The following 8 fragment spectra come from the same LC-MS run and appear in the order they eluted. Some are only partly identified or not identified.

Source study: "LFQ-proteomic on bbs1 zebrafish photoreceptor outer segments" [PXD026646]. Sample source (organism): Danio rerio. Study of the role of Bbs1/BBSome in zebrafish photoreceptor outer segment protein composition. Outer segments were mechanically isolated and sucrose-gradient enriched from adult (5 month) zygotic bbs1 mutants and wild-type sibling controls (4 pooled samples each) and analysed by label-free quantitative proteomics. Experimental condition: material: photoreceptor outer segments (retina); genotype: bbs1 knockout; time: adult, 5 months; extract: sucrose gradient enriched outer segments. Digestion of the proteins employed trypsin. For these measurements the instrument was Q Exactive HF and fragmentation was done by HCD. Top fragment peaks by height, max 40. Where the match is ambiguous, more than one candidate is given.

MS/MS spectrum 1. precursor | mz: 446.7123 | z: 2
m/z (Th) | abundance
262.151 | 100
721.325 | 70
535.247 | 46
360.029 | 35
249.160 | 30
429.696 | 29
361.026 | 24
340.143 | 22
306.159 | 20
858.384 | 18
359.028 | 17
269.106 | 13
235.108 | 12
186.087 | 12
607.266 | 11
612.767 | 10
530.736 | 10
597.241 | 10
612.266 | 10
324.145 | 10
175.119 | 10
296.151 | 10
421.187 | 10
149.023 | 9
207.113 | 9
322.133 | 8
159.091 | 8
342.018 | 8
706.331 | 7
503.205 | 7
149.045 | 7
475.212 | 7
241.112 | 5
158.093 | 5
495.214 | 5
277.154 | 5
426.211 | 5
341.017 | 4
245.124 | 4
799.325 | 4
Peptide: ANVWDMR selected as M+1
Probability correct: 85%
Also possible: none of these (prob. 15%)
Mods: none | Monoisotopic mass: 890.4069 Da | Protein match: Guanine nucleotide-binding protein subunit beta-5b (gnb5b, Q6PBY0) | Residues: 263-269 | Taxon: Danio rerio | Observed mass: 891.410 Da (M+1 peak)
Assignments:
158.093	a2
159.091	imm(W)
175.119	y1
186.087	b2
306.159	y2
421.187	y3
607.266	y4
706.331	y5

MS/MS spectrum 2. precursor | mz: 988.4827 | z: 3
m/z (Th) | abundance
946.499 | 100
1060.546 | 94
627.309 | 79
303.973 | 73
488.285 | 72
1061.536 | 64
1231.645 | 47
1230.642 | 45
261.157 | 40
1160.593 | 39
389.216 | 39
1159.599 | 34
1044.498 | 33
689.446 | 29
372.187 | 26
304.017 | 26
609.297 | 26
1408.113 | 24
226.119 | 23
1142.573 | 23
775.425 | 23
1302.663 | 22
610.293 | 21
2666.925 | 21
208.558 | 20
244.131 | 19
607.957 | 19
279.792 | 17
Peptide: SSPQNLSTSQSSDQLTAAVN[+0.9840]GNTSVVQNK
Probability correct: 85%
Also possible: SSPQNLSTSQSSDQLTAAVNGNTSVVQNK selected as M+1 (prob. 5%)
Deamidation and a 13C precursor both add about 1 Da.
Mods: deamidation on N20 | Monoisotopic mass: 2962.4116 Da | Error: +5.0 ppm | Protein match: Espin isoform X1 (espn, A0AC58G7W5) | Residues: 743-771 | Taxon: Danio rerio | Observed mass: 2962.426 Da
Assignments, assuming the first:
226.119	int. PQ
244.131	a3
261.157	y2
372.187	y3-NH3
389.216	y3
488.285	y4
609.297	b6-H2O
610.293	b6-NH3
627.309	b6
775.425	y7
946.499	y9
1044.498	y10-NH3
1061.536	y10
1142.573	y11-H2O
1160.593	y11
1231.645	y12
1302.663	y13

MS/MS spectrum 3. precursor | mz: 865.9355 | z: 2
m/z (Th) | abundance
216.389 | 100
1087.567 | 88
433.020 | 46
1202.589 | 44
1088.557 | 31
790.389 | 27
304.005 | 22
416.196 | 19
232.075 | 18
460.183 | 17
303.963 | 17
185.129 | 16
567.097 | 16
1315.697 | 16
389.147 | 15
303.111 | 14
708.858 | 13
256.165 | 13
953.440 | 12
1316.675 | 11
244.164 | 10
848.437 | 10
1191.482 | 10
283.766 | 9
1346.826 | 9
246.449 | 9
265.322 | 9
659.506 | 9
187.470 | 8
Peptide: IAAC[+57.0215]IDPSIGLTDEQK
Probability correct: 90%
Mods: carbamidomethylation on C4 | Monoisotopic mass: 1729.8557 Da | Error: +0.5 ppm | Protein match: Isobutyryl-CoA dehydrogenase, mitochondrial (acad8, Q7ZYY0) | Residues: 33-48 | Taxon: Danio rerio | Observed mass: 1729.856 Da | Termini: one end was not made by the enzyme
Assignments:
185.129	b2
256.165	b3
303.111	int. AAC[+57.0215]
389.147	int. C[+57.0215]ID
416.196	b4
460.183	int. AC[+57.0215]ID
790.389	y7
1087.567	y10
1202.589	y11
1315.697	y12

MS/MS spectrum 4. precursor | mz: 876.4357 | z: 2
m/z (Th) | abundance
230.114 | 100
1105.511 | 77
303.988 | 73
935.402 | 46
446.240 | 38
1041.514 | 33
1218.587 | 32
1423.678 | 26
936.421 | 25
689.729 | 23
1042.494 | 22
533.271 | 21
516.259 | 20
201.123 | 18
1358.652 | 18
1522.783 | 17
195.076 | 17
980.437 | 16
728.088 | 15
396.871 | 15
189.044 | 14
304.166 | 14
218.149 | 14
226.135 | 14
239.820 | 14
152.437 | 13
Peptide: TQVGFIGLGNM[+15.9949]GNPMAK selected as M+1
Probability correct: 90%
Mods: oxidation on M11 | Monoisotopic mass: 1749.8542 Da | Protein match: 3-hydroxyisobutyrate dehydrogenase (hibadhb, Q7SXJ4) | Residues: 33-49 | Taxon: Danio rerio | Observed mass: 1750.857 Da (M+1 peak)
Assignments:
201.123	y2-NH3
218.149	y2
230.114	b2
304.166	int. VGF
446.240	y4
533.271	b5
935.402	y9
1041.514	y11-CH4SO
1105.511	y11
1218.587	y12

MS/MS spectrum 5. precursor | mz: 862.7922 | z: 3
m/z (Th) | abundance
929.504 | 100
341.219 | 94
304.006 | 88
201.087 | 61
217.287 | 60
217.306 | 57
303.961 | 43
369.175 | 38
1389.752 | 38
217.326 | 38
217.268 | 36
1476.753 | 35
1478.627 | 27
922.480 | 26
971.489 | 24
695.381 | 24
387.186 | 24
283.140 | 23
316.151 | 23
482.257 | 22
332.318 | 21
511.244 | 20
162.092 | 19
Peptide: AEVSILDPNAVSPGNSIIGSSHVPPK selected as M+1
Probability correct: 60%
Also possible: none of these (prob. 40%)
Observed mass: 2585.355 Da (M+1 peak)
Assignments:
201.087	b2
283.140	int. PNA
316.151	int. EVS
341.219	y3
369.175	b4-H2O
387.186	b4
482.257	b5-H2O
695.381	y14 2+
929.504	y19 2+
1389.752	y14
1476.753	y15

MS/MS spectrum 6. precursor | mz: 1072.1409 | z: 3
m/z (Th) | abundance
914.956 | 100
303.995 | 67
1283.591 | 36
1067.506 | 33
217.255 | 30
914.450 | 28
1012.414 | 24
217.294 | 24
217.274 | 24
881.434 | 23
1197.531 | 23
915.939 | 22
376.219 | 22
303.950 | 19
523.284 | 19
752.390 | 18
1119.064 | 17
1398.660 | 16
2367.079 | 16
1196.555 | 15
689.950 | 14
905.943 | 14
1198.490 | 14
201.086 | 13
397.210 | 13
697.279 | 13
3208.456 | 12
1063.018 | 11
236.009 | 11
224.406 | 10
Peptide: DTHDDLSDLNAM[+15.9949]QQESLSEWETQFTQK selected as M+2
Probability correct: 85%
Also possible: none of these (prob. 15%)
Mods: oxidation on M12 | Monoisotopic mass: 3211.3888 Da | Protein match: Membrane-associated progesterone receptor component 1 (pgrmc1, Q5U3G0) | Residues: 124-150 | Taxon: Danio rerio | Observed mass: 3213.401 Da (M+2 peak)
Assignments:
376.219	y3
523.284	y4
697.279	b6
752.390	y6
881.434	y7
1012.414	b9
1067.506	y8
1196.555	y9
1283.591	y10

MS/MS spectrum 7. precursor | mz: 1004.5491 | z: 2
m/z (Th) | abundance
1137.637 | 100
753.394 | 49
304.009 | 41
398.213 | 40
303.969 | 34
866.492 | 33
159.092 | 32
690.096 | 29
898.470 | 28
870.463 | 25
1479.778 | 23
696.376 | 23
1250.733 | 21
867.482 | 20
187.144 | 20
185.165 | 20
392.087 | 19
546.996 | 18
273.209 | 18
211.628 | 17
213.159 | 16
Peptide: VLSDLDNIGTLLGGQIHNK selected as M+1
Probability correct: 90%
Mods: none | Monoisotopic mass: 2006.0797 Da | Protein match: Prominin 1 b isoform X1 (prom1b, A0AC58H1V2) | Residues: 240-258 | Taxon: Danio rerio | Observed mass: 2007.084 Da (M+1 peak)
Assignments:
185.165	a2
213.159	b2
398.213	y3
696.376	y6
753.394	y7
866.492	y8
870.463	b8
1137.637	y11
1250.733	y12
1479.778	y14

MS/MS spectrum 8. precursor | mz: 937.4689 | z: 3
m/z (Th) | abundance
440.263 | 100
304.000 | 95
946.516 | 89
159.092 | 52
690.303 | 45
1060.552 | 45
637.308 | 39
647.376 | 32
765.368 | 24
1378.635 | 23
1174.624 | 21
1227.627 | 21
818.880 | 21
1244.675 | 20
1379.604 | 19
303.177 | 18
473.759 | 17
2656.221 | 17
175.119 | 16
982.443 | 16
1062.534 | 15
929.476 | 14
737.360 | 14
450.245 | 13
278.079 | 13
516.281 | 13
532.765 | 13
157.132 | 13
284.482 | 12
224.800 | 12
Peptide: LSHTQAVEYYGEWALNPTNLAFQR selected as M+2
Probability correct: 85%
Also possible: none of these (prob. 15%)
Mods: none | Monoisotopic mass: 2807.3667 Da | Protein match: MAP kinase-activating death domain protein isoform X1 (madd, A0AC58G4V6) | Residues: 546-569 | Taxon: Danio rerio | Observed mass: 2809.385 Da (M+2 peak)
Assignments:
159.092	imm(W)
175.119	y1
303.177	y2
450.245	y3
473.759	y8 2+
929.476	y8-NH3
946.516	y8
1060.552	y9
1244.675	y11
1378.635	b12